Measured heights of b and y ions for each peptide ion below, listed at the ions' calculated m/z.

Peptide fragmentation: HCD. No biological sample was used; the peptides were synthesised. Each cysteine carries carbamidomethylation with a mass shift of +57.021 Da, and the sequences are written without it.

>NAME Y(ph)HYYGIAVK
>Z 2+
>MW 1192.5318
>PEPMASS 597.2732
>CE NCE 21
#m/z|I|assignment
147.113|89|y1
246.181|32|y2
317.218|15|y3
381.096|83|b2
474.686|15|b7 2+
475.758|40|y8 2+
487.324|11|y5
544.159|35|b3
650.387|14|y6
813.451|83|y7
877.328|49|b6
948.365|76|b7
1047.434|100|b8
//

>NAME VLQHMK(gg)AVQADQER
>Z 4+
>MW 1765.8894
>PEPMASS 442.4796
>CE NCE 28
#m/z|I|assignment
175.119|17|y1
213.160|20|b2
216.614|3|y3 2+
239.642|1|b4 2+
274.127|5|y4 2+
304.162|30|y2
305.163|4|b5 2+
308.169|3|b7 3+
309.646|3|y5 2+
341.192|5|b8 3+
373.675|2|y6 2+
383.878|5|b9 3+
423.209|2|y7 2+
426.231|6|b6 2+
432.220|97|y3
461.750|29|b7 2+
478.277|6|b4
511.284|17|b8 2+
518.920|2|y12 3+
547.247|82|y4
556.614|4|y13 3+
575.313|10|b9 2+
579.797|3|y9 2+
609.318|5|b5
610.832|4|b10 2+
618.284|100|y5
645.317|3|y10 2+
668.346|2|b11 2+
713.846|6|y11 2+
746.343|23|y6
845.411|3|y7
851.456|6|b6
916.448|1|y8
922.493|14|b7
1021.561|3|b8
//

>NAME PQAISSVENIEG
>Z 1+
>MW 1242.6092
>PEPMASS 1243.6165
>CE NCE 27
#m/z|I|assignment
226.119|21|b2
297.156|54|b3
410.240|66|b4
432.209|2|y4
497.272|29|b5
561.251|3|y5
584.304|21|b6
683.372|26|b7
747.352|2|y7
812.415|43|b8
834.384|7|y8
926.458|73|b9
947.468|4|y9
1018.505|4|y10
1039.542|100|b10
1168.584|34|b11
//

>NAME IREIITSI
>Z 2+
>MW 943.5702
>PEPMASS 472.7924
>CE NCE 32
#m/z|I|assignment
132.102|86|y1
219.134|93|y2
270.192|8|b2
320.182|10|y3
363.729|9|b6 2+
399.235|18|b3
512.319|75|b4
625.403|100|b5
726.451|61|b6
813.483|50|b7
831.493|2|y7
//

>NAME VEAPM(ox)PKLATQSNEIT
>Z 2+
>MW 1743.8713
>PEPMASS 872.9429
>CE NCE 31
#m/z|I|assignment
120.066|12|y1
229.118|91|b2
233.150|19|y2
300.155|43|b3
397.208|8|b4
544.244|32|b5
591.813|9|b11 2+
635.329|12|b12 2+
674.842|11|y12 2+
692.350|28|b13 2+
723.369|11|y13 2+
756.872|100|b14 2+
769.391|5|b7
813.414|4|b15 2+
882.475|12|b8
953.512|27|b9
1054.560|18|b10
1182.619|27|b11
1201.642|15|y11
1269.651|16|b12
1383.694|12|b13
1445.730|4|y13
1512.736|21|b14
//

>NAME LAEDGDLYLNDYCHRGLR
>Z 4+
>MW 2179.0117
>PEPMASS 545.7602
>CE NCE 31
#m/z|I|assignment
175.119|6|y1
185.128|12|b2
314.171|3|b3
345.224|3|y3
397.521|1|y9 3+
399.711|2|y6 2+
429.198|3|b4
435.216|3|y10 3+
481.243|36|y7 2+
486.219|1|b5
489.570|2|y11 3+
527.265|2|y12 3+
538.756|21|y8 2+
595.778|100|y9 2+
601.246|23|b6
652.320|99|y10 2+
669.307|3|b17 3+
714.330|10|b7
733.852|57|y11 2+
790.394|17|y12 2+
847.907|5|y13 2+
876.418|12|y14 2+
877.394|7|b8
933.931|16|y15 2+
//

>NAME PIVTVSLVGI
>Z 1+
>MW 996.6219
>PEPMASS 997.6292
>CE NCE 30
#m/z|I|assignment
211.144|62|b2
310.213|100|b3
411.260|58|b4
510.329|38|b5
597.361|59|b6
710.445|18|b7
//